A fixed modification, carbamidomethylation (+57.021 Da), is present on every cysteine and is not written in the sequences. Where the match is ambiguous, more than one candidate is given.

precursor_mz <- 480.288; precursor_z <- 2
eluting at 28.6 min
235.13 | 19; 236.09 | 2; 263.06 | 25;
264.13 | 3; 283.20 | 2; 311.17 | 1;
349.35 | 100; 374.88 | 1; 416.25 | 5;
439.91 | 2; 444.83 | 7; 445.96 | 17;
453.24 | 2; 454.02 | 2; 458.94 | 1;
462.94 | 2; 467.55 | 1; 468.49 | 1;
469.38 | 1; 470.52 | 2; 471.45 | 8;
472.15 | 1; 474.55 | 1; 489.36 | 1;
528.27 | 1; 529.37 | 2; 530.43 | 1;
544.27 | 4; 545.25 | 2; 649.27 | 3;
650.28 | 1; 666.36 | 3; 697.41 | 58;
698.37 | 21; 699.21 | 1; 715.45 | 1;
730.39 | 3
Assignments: 416.25 is y4 | 697.41 is y7 +PAI | 349.35 is y7(2+) | 263.06 is b2 +YV | 544.27 is b5 +PAI | 235.13 is a2 | 471.45 is parent-H2O(2+) | 545.25 is b5 isotope | 698.37 is y7 isotope
Assignment: YVPAIGALR 90%
Monoisotopic mass: 958.5600 Da; Matched intensity: 79%; Cleavages seen: 2 of 8; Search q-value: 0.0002; From protein: NADH dehydrogenase (B2M23_06195, A0AAC9W1Z3); Residues: 84-92; Taxon: Eubacterium limosum; Neutral mass: 958.561 Da

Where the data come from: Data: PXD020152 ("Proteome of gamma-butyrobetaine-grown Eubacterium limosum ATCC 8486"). Sample species: Eubacterium limosum. Experimental condition: strain: ATCC 8486; genome: CP019962.1; material: cells; treatment: gamma-butyrobetaine as growth substrate; dose: 50 mM; medium: defined anaerobic low salt medium. Enzyme: trypsin. Analysis was carried out on Orbitrap Fusion. Expect fragment mass errors of up to 0.5 m/z.